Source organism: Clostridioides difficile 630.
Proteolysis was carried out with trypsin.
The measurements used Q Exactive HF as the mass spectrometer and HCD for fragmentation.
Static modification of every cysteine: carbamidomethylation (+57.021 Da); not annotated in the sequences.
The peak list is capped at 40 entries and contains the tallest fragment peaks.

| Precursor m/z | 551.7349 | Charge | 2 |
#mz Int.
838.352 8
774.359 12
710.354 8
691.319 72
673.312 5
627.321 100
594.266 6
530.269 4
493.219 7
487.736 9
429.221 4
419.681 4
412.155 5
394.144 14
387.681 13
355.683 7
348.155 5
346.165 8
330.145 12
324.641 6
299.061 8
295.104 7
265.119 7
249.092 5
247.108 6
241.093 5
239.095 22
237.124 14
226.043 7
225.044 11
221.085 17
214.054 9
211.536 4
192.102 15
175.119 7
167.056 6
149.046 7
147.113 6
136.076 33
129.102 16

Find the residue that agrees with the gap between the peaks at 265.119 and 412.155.
The interval measures 147.036 and matches methionine (M) with oxidation, residue mass 147.035.

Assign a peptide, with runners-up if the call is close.
#1 YTM(ox)PTGNM(ox)R [confident, 99%]

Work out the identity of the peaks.
136.076 [imm(Y)] | 175.119 [y1] | 237.124 [a2] | 265.119 [b2] | 346.165 [y6++] | 348.155 [b3-CH4SO] | 387.681 [y7-CH4SO++] | 394.144 [b3-H2O] | 412.155 [b3] | 419.681 [y7++] | 429.221 [y4-CH4SO] | 493.219 [y4] | 530.269 [y5-CH4SO] | 594.266 [y5] | 627.321 [y6-CH4SO] | 673.312 [y6-H2O] | 691.319 [y6] | 774.359 [y7-CH4SO] | 838.352 [y7]

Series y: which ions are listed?
y1, y4, y5, y6 and y7.

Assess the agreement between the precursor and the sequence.
Theoretical m/z 551.7364; mass error -2.8 ppm.